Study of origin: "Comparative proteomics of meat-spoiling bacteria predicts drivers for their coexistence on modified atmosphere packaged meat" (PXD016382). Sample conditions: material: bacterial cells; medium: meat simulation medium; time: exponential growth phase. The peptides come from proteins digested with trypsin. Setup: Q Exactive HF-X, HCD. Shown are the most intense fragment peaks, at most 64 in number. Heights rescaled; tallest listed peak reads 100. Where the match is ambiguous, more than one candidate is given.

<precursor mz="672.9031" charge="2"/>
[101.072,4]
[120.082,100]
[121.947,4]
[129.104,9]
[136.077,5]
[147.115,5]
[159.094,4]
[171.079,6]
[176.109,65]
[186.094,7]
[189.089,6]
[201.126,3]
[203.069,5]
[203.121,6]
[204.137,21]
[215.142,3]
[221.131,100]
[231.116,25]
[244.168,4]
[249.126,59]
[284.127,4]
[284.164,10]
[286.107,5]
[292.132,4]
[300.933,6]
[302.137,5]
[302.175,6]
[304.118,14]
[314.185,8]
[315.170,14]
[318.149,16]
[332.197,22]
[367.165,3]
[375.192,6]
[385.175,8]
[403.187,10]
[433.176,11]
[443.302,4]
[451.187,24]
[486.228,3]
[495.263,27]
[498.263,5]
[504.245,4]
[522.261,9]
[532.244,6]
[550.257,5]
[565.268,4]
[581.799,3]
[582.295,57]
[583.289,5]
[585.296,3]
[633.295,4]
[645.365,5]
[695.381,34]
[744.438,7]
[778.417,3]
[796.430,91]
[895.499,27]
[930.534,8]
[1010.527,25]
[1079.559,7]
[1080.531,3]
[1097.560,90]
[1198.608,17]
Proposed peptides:
* STLLSVVSN[Deamidated]AKPK, possible
Precursor neutral mass: 1343.792 Da
Ions assigned: y1+ +K = 147.12, y2+ +P = 244.17, y4+ +AK = 443.30, y6+ +SN[Deamidated] = 645.37, y7+ +V = 744.44, y9+ +SV = 930.53, b2+ +ST = 189.09, b3+ +L = 302.18, y1-H2O+ = 129.10, y6-H2O++ = 314.19, b2-H2O+ = 171.08, b3-H2O+ = 284.16